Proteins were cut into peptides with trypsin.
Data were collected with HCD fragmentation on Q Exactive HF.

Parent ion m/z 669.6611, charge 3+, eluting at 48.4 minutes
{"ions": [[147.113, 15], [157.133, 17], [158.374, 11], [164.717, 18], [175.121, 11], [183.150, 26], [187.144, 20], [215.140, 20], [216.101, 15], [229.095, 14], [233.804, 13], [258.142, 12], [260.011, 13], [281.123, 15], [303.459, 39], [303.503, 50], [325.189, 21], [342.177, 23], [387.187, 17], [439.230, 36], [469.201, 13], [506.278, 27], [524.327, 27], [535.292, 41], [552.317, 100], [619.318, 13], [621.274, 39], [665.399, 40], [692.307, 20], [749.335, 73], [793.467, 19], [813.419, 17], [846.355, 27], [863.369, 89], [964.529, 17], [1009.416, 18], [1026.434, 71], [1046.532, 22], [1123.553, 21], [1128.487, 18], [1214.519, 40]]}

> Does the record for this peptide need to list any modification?
None to report.

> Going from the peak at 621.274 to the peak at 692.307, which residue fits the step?
The gap amounts to 71.033; the matching residue is alanine (A) at residue mass 71.037.

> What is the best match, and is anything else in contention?
PLNNLIQSTYNGASEEEK
Confidence: high

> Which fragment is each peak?
m/z 147.113: y1
m/z 183.150: a2
m/z 229.095: internal NN
m/z 258.142: y2-H2O
m/z 325.189: b3
m/z 342.177: internal LNN
m/z 387.187: y3-H2O
m/z 439.230: b4
m/z 535.292: b5-NH3
m/z 552.317: b5
m/z 621.274: y5
m/z 665.399: b6
m/z 692.307: y6
m/z 749.335: y7
m/z 793.467: b7
m/z 846.355: y8-NH3
m/z 863.369: y8
m/z 964.529: b9-NH3
m/z 1009.416: y9-NH3
m/z 1026.434: y9
m/z 1214.519: y11

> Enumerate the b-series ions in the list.
b3, b4, b5, b6 and b7.